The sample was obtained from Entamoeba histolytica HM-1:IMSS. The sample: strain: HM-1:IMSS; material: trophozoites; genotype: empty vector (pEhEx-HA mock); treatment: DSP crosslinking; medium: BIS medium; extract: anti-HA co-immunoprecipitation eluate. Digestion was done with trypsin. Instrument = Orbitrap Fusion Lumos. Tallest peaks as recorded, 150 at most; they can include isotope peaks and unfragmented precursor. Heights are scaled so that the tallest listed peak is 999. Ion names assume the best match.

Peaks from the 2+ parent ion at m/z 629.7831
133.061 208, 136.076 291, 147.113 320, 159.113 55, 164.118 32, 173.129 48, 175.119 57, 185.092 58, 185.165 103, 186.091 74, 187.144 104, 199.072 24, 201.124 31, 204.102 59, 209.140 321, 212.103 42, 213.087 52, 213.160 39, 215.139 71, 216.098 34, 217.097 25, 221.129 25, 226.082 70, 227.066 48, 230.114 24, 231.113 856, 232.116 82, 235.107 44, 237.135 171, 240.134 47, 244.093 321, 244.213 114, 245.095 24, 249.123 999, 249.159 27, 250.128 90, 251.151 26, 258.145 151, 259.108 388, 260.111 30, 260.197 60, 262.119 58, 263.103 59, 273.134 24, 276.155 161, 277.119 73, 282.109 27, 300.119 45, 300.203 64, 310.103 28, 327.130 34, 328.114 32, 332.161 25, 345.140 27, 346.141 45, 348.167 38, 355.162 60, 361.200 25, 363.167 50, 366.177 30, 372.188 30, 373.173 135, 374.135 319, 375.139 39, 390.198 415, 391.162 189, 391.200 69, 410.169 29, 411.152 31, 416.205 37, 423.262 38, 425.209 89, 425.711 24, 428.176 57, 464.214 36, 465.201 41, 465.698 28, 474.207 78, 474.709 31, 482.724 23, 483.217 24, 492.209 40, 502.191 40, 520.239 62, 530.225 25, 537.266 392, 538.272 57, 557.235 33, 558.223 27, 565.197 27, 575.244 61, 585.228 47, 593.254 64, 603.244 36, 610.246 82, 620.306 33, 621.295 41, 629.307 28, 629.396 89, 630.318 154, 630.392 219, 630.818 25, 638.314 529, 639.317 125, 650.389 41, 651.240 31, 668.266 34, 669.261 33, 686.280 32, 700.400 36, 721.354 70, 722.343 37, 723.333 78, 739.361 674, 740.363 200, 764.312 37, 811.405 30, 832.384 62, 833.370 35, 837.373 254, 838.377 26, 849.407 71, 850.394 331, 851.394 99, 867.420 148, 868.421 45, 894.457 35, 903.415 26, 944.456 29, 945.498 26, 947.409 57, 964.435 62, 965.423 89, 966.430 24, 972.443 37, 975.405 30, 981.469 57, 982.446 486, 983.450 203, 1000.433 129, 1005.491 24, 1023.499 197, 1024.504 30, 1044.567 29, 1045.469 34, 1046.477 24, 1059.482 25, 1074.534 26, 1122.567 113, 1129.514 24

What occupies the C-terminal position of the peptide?
Lysine [K].

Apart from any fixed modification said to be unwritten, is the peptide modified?
No modifications to list.

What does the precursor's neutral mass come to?
Neutral mass: 1257.552 Da; formula: (m/z − 1.00728) × 2.

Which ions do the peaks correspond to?
  147.11 y1
  276.16 y2
  390.20 y3
  537.27 y4
  638.31 y5
  739.36 y6
  867.42 y7
  982.45 y8
  1129.51 y9
  277.12 b2
  258.15 y2-H2O
  372.19 y3-H2O
  373.17 y3-NH3
  520.24 y4-NH3
  620.31 y5-H2O
  721.35 y6-H2O
  849.41 y7-H2O
  850.39 y7-NH3
  425.21 y7-H2O++
  964.44 y8-H2O
  965.42 y8-NH3
  482.72 y8-H2O++
  483.22 y8-NH3++
  259.11 b2-H2O
  374.14 b3-H2O
  502.19 b4-H2O
  603.24 b5-H2O
  249.12 a2
  212.10 internal QT-H2O
  216.10 internal DQ-CO
  230.11 internal QT
  235.11 internal FD-CO
  244.09 internal DQ
  262.12 internal FN
  263.10 internal FD
  327.13 internal DQT-H2O
  345.14 internal DQT
  363.17 internal TFN
  391.16 internal FDQ
  464.21 internal TTFN
  492.21 internal FDQT
  245.10 internal DQ isotope
  250.13 a2 isotope
  260.11 b2-H2O isotope
  375.14 b3-H2O isotope
  391.20 y3 isotope
  425.71 y7-H2O++ isotope
  538.27 y4 isotope
  639.32 y5 isotope
  740.36 y6 isotope
  851.39 y7-NH3 isotope
  868.42 y7 isotope
  966.43 y8-NH3 isotope
  983.45 y8 isotope

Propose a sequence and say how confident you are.
EFDQTTFNEK 0.99

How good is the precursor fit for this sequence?
Against the calculated m/z of 629.7829, the error is +0.2 ppm.